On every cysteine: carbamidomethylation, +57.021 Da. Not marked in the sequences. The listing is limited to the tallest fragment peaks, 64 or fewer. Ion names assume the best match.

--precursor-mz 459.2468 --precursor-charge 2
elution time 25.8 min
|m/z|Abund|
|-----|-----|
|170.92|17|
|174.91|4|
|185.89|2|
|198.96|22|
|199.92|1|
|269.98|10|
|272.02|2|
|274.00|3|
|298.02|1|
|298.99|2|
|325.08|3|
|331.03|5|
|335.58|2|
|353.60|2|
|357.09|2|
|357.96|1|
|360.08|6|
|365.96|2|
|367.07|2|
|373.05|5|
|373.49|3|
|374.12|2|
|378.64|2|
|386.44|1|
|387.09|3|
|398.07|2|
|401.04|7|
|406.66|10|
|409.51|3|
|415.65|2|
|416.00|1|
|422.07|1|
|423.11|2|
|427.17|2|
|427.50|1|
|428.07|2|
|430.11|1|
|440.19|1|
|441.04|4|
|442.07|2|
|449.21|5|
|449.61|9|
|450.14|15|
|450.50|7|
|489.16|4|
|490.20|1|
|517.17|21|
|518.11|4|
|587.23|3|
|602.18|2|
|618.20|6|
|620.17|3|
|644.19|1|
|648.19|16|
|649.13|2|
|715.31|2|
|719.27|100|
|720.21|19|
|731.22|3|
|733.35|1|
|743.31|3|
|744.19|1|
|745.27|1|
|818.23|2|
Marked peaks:
m/z 174.91: y1 +R
m/z 274.00: y2 +V
m/z 331.03: y3 +G
m/z 517.17: y5 +GE
m/z 648.19: y6 +M
m/z 719.27: y7 +A
m/z 360.08: y7^2
m/z 818.23: y8 +V
m/z 409.51: y8^2
m/z 198.96: b2 +VV
m/z 269.98: b3 +A
m/z 401.04: b4 +M
m/z 587.23: b6 +GE
m/z 743.31: b8 +GV
m/z 170.92: a2
m/z 373.05: a4
m/z 450.14: p-H2O^2
m/z 518.11: y5 iso1
m/z 649.13: y6 iso1
m/z 720.21: y7 iso1
m/z 744.19: b8 iso1
Best candidate: VVAMGEGVR (prob. 99%)
Modified residues: none; Elemental formula: C38H68N12O12S; Monoisotopic mass: 916.4800 Da; Error: -1.1 ppm; Matched intensity: 71%; Bond coverage: 7 of 8

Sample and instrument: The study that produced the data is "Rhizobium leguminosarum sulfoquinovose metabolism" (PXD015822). The specimen is from Rhizobium cf. leguminosarum. Experimental condition: material: whole cell lysate; treatment: sulfoquinovose. Digestion was done with trypsin. The mass spectrometer used was LTQ Orbitrap Elite, with CID as the fragmentation method. Expect fragment mass errors of up to 0.5 m/z.